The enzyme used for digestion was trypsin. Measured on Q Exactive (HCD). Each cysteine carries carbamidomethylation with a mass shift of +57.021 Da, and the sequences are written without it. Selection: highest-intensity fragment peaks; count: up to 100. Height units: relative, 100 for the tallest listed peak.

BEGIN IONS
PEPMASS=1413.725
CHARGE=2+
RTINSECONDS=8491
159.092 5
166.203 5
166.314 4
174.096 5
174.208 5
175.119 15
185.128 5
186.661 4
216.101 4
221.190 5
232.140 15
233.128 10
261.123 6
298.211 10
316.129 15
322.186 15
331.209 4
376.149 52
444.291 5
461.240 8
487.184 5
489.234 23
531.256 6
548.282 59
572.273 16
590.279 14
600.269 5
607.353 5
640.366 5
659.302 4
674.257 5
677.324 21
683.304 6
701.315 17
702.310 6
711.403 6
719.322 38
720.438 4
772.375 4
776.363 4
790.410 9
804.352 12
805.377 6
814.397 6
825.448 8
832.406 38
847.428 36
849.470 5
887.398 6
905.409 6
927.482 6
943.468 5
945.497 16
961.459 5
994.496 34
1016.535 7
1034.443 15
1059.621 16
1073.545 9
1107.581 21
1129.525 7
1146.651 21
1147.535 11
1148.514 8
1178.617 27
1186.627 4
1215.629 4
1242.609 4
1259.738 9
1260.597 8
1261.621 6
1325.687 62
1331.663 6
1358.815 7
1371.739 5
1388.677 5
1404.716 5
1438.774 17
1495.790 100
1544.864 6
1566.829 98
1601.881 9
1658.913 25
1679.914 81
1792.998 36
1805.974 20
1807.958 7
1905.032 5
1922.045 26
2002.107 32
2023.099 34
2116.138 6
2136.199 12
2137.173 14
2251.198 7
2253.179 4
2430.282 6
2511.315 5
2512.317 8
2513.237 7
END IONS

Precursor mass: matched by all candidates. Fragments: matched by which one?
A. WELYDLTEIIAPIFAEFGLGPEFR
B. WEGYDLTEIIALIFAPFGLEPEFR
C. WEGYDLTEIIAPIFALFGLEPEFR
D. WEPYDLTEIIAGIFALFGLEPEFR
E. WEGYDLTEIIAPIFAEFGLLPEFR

D. Per candidate, the matched b and y ions number 5 for A, 10 for B, 14 for C, 26 for D and 10 for E.

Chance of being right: 99%
Assignments: 159.09 [W immonium], 175.12 [y1], 185.13 [internal IA], 233.13 [internal PY-CO], 261.12 [internal PY], 298.21 [internal IIA], 316.13 [b2], 322.19 [y2], 376.15 [internal PYD], 489.23 [internal PYDL], 531.26 [y4-NH3], 548.28 [y4], 590.28 [internal PYDLT], 677.32 [y5], 719.32 [internal PYDLTE], 776.36 [a6], 790.41 [y6], 804.35 [b6], 847.43 [y7], 887.40 [b7-H2O], 905.41 [b7], 994.50 [y8], 1034.44 [b8], 1107.58 [y9], 1129.53 [b9-H2O], 1147.54 [b9], 1178.62 [y10], 1242.61 [b10-H2O], 1325.69 [y11], 1331.66 [b11], 1388.68 [b12], 1404.72 [prec-H2O(2+)], 1438.77 [y12], 1495.79 [y13], 1566.83 [y14], 1679.91 [y15], 1793.00 [y16], 1905.03 [y17-NH3], 1922.05 [y17], 2023.10 [y18], 2251.20 [y20], 2511.32 [y22], 2512.32 [y22 isotope]